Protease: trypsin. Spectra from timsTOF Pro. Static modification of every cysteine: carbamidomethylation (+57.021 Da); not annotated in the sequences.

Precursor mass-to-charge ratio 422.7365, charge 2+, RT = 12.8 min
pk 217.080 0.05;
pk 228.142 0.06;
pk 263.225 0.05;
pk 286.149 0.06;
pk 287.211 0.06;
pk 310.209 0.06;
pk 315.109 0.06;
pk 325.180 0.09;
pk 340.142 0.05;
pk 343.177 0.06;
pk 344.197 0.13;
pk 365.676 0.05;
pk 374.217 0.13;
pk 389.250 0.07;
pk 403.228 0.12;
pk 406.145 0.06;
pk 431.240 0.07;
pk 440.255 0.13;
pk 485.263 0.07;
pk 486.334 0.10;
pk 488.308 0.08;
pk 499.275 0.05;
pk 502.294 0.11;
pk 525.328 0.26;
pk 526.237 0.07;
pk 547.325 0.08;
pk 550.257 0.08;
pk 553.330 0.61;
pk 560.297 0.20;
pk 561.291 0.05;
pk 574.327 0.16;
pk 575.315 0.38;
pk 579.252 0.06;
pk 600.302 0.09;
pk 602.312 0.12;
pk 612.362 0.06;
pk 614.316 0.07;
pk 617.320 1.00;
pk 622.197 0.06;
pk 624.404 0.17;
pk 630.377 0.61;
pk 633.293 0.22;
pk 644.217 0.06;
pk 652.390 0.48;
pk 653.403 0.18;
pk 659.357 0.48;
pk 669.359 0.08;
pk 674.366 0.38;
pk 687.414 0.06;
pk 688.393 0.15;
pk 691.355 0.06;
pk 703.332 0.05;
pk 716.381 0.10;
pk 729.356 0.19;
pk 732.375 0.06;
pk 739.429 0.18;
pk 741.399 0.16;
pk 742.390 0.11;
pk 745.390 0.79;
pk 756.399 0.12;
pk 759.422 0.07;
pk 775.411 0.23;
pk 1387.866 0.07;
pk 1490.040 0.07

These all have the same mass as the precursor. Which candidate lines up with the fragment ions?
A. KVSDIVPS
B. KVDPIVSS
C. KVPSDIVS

Chosen: B (KVDPIVSS). Matches among the b and y ions: 3 for A, 7 for B and 3 for C.

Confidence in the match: firm
Fragment assignments: y5 502.29 | y6 617.32 | y7 716.38 | b4 440.26 | b5 553.33 | b6 652.39 | b7 739.43 | a6 624.40 | int PIV 310.21